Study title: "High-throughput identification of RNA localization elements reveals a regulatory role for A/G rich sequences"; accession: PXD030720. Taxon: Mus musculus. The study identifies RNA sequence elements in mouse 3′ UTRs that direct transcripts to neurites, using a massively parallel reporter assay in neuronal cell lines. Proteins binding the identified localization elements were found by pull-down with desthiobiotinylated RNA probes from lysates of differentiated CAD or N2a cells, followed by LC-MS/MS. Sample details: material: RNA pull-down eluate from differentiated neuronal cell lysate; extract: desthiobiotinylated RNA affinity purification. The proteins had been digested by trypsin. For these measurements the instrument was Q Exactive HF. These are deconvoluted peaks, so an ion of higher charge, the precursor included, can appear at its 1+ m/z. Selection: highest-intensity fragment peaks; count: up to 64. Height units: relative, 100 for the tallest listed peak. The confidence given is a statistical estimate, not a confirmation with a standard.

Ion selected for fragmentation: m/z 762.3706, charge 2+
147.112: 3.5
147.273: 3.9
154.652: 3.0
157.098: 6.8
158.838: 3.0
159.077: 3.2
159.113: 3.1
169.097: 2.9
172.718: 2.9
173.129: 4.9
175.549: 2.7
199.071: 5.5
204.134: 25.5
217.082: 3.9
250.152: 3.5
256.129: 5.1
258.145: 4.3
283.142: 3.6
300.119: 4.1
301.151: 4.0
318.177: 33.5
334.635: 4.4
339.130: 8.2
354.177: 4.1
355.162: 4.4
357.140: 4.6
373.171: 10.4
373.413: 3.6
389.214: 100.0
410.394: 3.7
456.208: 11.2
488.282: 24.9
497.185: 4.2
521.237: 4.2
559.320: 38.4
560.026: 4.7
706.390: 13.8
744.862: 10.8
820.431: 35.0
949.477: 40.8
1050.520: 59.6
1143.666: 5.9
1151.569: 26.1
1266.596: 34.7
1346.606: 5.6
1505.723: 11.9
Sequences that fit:
1. VGTDTTENFAVANGK (very high)
PTMs: none; Theoretical neutral mass: 1522.7264 Da; Precursor mass error: +0.2 ppm; Explained intensity: 80%; Bonds covered: 13 of 14; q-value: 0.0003; Source protein: Ubiquitin carboxyl-terminal hydrolase 10 (Usp10, P52479); Taxon: Mus musculus; Residues whose order the peaks leave open: V1-G2
Peak identities: y1 (147.112) | b2 (157.098) | int(GT) (159.077) | int(TD-H2O) (199.071) | y2 (204.134) | int(TD) (217.082) | b3 (258.145) | y3-NH3 (301.151) | y3 (318.177) | b4-H2O (355.162) | b4 (373.171) | y4 (389.214) | b5-H2O (456.208) | y5 (488.282) | y6 (559.320) | y7 (706.390) | y8 (820.431) | y9 (949.477) | y10 (1050.520) | y11 (1151.569) | y12 (1266.596)